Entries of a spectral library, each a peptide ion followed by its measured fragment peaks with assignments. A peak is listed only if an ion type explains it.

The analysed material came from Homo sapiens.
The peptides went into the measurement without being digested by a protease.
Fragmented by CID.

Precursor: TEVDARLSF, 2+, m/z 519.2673
166.09 <455>(y1) 203.10 <1564>(a2) 231.10 <4074>(b2) 253.12 <587>(y2) 330.17 <925>(b3) 404.22 <427>(y7²⁺)
427.72 <316>(b8-H2O²⁺) 436.73 <899>(b8²⁺) 445.19 <466>(b4) 593.34 <1328>(y5) 672.33 <790>(b6) 708.37 <4523>(y6)
785.42 <1229>(b7) 807.44 <9999>(y7) 872.45 <1817>(b8)
Probability correct: 99%

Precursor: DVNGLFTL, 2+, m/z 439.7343
187.11 <873>(a2) 215.10 <728>(b2) 233.15 <1015>(y2) 249.12 <481>(int. FT) 362.21 <259>(y3-H2O) 380.22 <8720>(y3)
471.26 <530>(a5) 482.23 <881>(b5-NH3) 499.25 <9999>(b5) 646.31 <615>(b6) 646.36 <1423>(y6-H2O) 664.37 <447>(y6)
729.36 <249>(b7-H2O) 730.34 <601>(b7-NH3) 746.41 <679>(y7-NH3) 747.36 <1517>(b7)
Probability correct: 98%